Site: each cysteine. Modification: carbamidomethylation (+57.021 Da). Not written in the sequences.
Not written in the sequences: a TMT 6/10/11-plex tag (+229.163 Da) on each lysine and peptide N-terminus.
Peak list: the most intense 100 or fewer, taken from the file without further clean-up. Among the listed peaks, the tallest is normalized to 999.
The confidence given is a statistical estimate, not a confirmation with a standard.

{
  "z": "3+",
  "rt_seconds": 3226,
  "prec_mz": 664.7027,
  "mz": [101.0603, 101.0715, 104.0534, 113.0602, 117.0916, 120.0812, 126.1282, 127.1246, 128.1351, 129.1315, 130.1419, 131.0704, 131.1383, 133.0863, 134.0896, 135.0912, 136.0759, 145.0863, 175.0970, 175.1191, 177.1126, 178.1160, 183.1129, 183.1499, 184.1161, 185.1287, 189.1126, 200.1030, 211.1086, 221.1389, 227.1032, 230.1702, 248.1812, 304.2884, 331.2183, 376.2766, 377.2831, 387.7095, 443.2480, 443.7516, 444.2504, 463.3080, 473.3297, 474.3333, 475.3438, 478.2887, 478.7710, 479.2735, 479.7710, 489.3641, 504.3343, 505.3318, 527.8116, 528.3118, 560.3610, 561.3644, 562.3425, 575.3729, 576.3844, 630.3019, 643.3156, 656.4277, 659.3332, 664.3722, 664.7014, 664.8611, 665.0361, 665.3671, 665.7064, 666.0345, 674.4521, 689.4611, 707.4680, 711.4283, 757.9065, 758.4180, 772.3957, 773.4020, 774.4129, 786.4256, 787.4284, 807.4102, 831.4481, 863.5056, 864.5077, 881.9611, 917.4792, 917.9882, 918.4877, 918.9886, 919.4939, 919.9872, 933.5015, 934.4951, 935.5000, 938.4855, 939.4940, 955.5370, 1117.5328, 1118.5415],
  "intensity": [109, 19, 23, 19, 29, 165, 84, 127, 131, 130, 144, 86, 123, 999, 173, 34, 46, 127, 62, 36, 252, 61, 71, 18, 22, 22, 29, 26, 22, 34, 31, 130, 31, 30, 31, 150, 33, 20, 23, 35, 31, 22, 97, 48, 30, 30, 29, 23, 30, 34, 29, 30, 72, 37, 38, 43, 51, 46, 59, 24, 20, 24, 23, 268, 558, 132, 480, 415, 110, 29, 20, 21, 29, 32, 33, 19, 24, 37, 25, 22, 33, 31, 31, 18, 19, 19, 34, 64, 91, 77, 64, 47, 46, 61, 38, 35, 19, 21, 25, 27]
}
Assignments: [(664.7014, "prec+++"), (665.0361, "prec+++ isotope"), (665.3671, "prec+++ 2nd isotope"), (120.0812, "imm(F)"), (376.2766, "y1"), (130.1419, "reporter"), (128.1351, "reporter"), (129.1315, "reporter"), (230.1702, "tag ion"), (127.1246, "reporter"), (131.1383, "reporter"), (665.7064, "prec+++ 3rd isotope"), (126.1282, "reporter"), (527.8116, "y7++"), (528.3118, "y7++ isotope"), (938.4855, "b6"), (489.3641, "y2"), (757.9065, "y11++"), (377.2831, "y1 isotope"), (831.4481, "y12++"), (331.2183, "b1"), (478.2887, "b2"), (707.4680, "y4"), (689.4611, "y4-H2O"), (955.5370, "y6"), (939.4940, "b6 isotope")]
Proposed peptide: TFPFSEVPEAFLK and a sodium ion in place of a proton (+21.982 Da), position not fixed by the fragments
Certainty: less likely, 35%

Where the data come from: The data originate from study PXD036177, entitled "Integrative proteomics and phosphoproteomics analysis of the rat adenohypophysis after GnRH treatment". The sample comes from Rattus norvegicus. Experimental condition: material: adenohypophysis; multiplexed conditions: negative control and GnRH (gonadorelin) treated. Protein digestion was performed with trypsin. Fragmentation was carried out by HCD, with Q Exactive HF as the instrument.